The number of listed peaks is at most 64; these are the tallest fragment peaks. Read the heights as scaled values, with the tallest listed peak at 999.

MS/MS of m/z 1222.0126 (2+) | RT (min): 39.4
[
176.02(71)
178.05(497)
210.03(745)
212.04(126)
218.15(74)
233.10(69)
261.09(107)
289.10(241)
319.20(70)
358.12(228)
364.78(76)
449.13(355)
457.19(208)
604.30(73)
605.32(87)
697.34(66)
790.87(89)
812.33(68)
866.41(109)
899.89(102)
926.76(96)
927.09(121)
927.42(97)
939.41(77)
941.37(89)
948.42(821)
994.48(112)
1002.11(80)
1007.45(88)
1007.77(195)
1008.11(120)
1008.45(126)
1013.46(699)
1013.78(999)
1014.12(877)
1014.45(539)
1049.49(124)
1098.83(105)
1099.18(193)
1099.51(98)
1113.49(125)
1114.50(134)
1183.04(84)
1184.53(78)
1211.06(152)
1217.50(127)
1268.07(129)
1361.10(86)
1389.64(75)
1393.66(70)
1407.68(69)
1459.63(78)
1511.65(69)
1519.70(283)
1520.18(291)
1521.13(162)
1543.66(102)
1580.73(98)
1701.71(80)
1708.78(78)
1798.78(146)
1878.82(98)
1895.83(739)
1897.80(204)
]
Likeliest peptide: C[Carbamidomethyl]QC[Carbamidomethyl]VPPGTSGNTASC[Carbamidomethyl]PC[Carbamidomethyl]YASIR (highly likely)
Modifications: carbamidomethylation on C1, carbamidomethylation on C3, carbamidomethylation on C15 and carbamidomethylation on C17
Molecular formula: C97H155N31O35S4
Precursor mass error: -3.2 ppm
Share of listed intensity explained: 26%
Neutral mass: 2442.011 Da
Peak identities: 948.42 is y18++ | 1895.83 is y18 | 449.13 is b3 | 289.10 is b2 | 1798.78 is y17 | 1114.50 is y9 13C | 1008.45 is y8-H2O | 1113.49 is y9 | 866.41 is y7 | 1543.66 is y14 | 899.89 is y17++ | 1878.82 is y18-NH3 | 1701.71 is y16 | 1184.53 is y10 | 939.41 is y18-H2O++

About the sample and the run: This one is from Arabidopsis thaliana. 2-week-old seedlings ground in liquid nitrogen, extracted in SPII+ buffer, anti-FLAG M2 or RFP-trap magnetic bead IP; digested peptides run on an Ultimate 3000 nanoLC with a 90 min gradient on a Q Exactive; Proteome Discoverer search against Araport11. Conditions of this sample: strain: Col-0; material: seedlings; time: 2 weeks old. The sample was digested using trypsin. Fragmentation was carried out by HCD, with Q Exactive as the instrument.